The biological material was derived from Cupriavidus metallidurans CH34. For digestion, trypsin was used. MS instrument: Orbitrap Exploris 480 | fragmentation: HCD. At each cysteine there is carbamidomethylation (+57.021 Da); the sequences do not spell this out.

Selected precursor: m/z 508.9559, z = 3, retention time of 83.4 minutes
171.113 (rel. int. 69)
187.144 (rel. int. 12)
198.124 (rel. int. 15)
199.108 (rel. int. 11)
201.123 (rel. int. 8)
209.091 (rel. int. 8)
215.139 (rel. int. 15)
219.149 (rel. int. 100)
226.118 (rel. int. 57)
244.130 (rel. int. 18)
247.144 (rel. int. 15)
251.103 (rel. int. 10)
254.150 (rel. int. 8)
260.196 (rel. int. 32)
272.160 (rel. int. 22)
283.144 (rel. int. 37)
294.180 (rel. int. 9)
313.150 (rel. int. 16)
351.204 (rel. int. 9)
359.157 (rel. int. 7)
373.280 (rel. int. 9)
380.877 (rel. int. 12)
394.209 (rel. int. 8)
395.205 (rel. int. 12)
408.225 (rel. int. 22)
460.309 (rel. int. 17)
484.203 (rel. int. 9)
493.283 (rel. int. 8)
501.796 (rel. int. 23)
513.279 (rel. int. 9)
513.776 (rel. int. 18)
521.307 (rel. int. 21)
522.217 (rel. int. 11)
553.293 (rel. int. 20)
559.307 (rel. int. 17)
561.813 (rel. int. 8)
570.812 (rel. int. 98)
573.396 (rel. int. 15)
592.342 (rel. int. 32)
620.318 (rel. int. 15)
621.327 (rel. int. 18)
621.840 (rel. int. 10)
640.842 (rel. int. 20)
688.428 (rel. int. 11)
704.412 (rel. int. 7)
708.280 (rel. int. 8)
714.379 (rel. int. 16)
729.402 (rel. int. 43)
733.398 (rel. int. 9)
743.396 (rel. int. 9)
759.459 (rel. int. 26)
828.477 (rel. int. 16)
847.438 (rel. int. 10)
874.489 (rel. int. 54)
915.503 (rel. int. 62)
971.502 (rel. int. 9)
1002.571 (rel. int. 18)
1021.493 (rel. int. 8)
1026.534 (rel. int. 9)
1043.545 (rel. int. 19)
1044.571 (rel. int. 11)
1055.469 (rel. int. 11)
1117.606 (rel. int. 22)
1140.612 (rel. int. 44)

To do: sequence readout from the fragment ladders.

Taking the precursor at m/z 508.9559 with its charge of 3+, we get a neutral mass of 1523.846 Da.

Beginning at water plus a proton (19.018), read the y ions from the C-terminus:
y2 294.180: +275.162 = a gap consistent with F + K
y3 351.204: +57.024 = G
y4 408.225: +57.021 = G
y5 521.307: +113.082 = L/I
y6 592.342: +71.035 = A
y7 729.402: +137.060 = H
y8 828.477: +99.075 = V
y9 915.503: +87.026 = S
y10 1043.545: +128.042 = Q
y11 1140.612: +97.067 = P
Subtracting the last y ion from MH+: 384.24 = residues not identified by this step

Sequence with mass gaps: {384.24}PQSVHALGG{275.162}. L stands for leucine or isoleucine, which have the same mass.

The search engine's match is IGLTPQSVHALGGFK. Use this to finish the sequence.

384.24: IGLT, 384.237 by calculation
275.162: FK, 275.163 by calculation
Peptide mass: 1523.846 Da (calculated).

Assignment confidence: 0.99
Fragment assignments: 171.113 = b2; 254.150 = int. GLT-H2O; 272.160 = int. GLT; 294.180 = y2; 313.150 = int. PQS; 351.204 = y3; 395.205 = int. SVHA; 408.225 = y4; 513.279 = y10-H2O 2+; 513.776 = y10-NH3 2+; 521.307 = y5; 561.813 = y11-H2O 2+; 570.812 = y11 2+; 592.342 = y6; 620.318 = int. PQSVHA; 621.327 = y12 2+; 729.402 = y7; 828.477 = y8; 915.503 = y9; 1026.534 = y10-NH3; 1043.545 = y10; 1140.612 = y11